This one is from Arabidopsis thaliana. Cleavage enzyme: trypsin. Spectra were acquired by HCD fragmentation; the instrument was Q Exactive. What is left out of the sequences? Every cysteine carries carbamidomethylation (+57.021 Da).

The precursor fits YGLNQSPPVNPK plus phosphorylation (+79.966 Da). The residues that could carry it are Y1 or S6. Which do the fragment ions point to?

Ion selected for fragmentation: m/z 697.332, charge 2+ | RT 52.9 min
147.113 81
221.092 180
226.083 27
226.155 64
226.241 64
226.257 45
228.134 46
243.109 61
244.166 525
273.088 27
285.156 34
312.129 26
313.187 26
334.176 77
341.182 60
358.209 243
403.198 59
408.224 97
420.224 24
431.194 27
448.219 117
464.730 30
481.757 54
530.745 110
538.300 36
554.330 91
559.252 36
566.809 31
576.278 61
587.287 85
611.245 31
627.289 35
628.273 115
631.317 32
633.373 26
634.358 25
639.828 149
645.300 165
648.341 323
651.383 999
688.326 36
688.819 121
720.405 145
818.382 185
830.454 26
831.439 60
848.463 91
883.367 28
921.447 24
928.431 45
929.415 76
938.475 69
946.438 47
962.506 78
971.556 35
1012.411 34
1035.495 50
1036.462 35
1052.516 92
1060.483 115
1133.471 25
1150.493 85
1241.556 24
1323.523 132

Site: S6. Peptide: YGLNQS(+79.97)PPVNPK. There is a fit between b2 at 221.092, b4 at 448.219 and y7 at 818.382 and S6, and none between b2 at 221.092, b4 at 448.219 and y7 at 818.382 and Y1.

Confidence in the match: very strong, 99%
Matched peaks: 147.113: y1; 244.166: y2; 358.209: y3; 554.330: y5; 651.383: y6; 818.382: y7; 946.438: y8; 1060.483: y9; 530.745: y9²⁺; 587.287: y10²⁺; 221.092: b2; 334.176: b3; 448.219: b4; 576.278: b5; 1150.493: b10; 226.155: y2-H2O; 341.182: y3-NH3; 634.358: y6-NH3; 720.405: y7-H3PO4; 848.463: y8-H3PO4; 928.431: y8-H2O; 929.415: y8-NH3; 962.506: y9-H3PO4; 481.757: y9-H3PO4²⁺; 538.300: y10-H3PO4²⁺; 566.809: y11-H3PO4²⁺; 431.194: b4-NH3; 559.252: b5-NH3; 645.300: b6-H3PO4; 938.475: b9-H3PO4; 1052.516: b10-H3PO4; 1133.471: b10-NH3; 420.224: a4; 648.341: p-H3PO4²⁺; 688.326: p-H2O²⁺; 688.819: p-NH3²⁺; 228.134: internal LN; 243.109: internal NQ; 285.156: internal GLN; 408.224: internal PPVN